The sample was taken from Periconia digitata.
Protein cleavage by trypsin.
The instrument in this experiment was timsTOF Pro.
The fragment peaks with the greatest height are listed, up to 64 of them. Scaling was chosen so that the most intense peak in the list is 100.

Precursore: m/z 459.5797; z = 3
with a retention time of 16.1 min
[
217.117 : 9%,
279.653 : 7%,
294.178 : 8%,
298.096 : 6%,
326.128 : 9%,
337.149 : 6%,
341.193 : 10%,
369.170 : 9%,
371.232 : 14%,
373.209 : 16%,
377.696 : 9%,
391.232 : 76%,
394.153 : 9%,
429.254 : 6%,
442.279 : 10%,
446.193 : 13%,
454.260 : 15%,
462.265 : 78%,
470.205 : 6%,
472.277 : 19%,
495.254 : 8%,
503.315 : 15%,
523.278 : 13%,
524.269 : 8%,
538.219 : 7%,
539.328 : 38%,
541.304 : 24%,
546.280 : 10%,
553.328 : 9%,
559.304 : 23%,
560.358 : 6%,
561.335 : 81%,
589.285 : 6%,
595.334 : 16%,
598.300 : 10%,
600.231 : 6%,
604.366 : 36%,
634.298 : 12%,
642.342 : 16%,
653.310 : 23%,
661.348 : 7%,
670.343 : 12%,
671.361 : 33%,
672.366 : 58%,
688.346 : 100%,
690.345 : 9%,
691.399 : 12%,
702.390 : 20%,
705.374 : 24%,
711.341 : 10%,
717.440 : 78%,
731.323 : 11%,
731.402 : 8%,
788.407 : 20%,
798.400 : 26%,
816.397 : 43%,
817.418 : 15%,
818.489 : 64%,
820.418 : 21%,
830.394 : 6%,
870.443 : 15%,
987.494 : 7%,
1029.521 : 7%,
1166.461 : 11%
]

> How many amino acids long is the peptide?
It has 12 residues.

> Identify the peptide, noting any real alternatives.
KELTSEQVAPFK
P(correct): 99%

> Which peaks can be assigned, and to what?
y2 = 294.178, y3 = 391.232, y4 = 462.265, y5 = 561.335, b3 = 371.232, b4 = 472.277, b5 = 559.304, b6 = 688.346, b7 = 816.397, y6-NH3 = 672.366, y9-NH3++ = 495.254, b4-H2O = 454.260, b5-H2O = 541.304, b6-H2O = 670.343, b7-H2O = 798.400, a7 = 788.407